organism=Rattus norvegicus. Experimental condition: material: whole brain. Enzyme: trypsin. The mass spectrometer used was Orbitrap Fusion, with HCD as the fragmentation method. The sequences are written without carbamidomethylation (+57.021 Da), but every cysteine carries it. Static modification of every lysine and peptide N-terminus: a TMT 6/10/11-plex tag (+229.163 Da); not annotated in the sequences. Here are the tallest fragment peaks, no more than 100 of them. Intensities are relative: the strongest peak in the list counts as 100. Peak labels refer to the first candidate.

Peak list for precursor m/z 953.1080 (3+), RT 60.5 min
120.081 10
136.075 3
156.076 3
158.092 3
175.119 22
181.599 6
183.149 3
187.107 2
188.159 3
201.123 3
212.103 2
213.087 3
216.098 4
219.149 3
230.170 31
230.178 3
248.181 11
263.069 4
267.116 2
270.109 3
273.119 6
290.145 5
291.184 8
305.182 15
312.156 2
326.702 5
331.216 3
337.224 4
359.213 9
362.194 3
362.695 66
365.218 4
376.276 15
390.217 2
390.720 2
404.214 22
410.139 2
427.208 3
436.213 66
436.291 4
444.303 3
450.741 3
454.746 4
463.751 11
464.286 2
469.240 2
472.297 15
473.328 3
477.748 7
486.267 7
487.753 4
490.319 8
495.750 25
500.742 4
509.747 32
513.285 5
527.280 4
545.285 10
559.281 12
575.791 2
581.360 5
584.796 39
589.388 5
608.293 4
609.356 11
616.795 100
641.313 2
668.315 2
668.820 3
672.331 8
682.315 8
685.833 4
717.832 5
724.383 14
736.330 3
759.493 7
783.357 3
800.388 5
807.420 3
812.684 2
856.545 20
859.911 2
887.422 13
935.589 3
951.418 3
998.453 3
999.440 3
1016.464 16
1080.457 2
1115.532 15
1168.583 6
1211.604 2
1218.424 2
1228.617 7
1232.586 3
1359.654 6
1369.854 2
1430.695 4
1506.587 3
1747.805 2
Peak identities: 175.119: y1 | 290.145: y2 | 736.330: y6 | 951.418: y8 | 1080.457: y9 | 359.213: b1 | 472.297: b2 | 609.356: b3 | 305.182: b3++ | 724.383: b4 | 362.695: b4++ | 436.213: b5++ | 509.747: b6++ | 559.281: b7++ | 1232.586: b8 | 616.795: b8++ | 682.315: b9++ | 717.832: b10++ | 783.357: b11++ | 158.092: y1-NH3 | 273.119: y2-NH3 | 486.267: y4-CH4SO | 672.331: y6-CH4SO | 800.388: y7-CH4SO | 887.422: y8-CH4SO | 1016.464: y9-CH4SO | 1115.532: y10-CH4SO | 1228.617: y11-CH4SO | 1359.654: y12-CH4SO | 1430.695: y13-CH4SO | 807.420: b5-CH4SO | 427.208: b5-H2O++ | 500.742: b6-H2O++ | 1168.583: b8-CH4SO | 331.216: a1 | 444.303: a2 | 581.360: a3 | 216.098: int SQ | 263.069: int DM[Oxidation] | 410.139: int DM[Oxidation]F | 120.081: immonium F | 230.170: cleaved tag
Rank 1: ELHDM[Oxidation]FVDMAMLVESQGEM[Oxidation]IDR - 99%
Error: +0.6 ppm; Share of listed intensity explained: 63%; Order not shown by the fragments: L12-V13, S15-Q16, G17-I20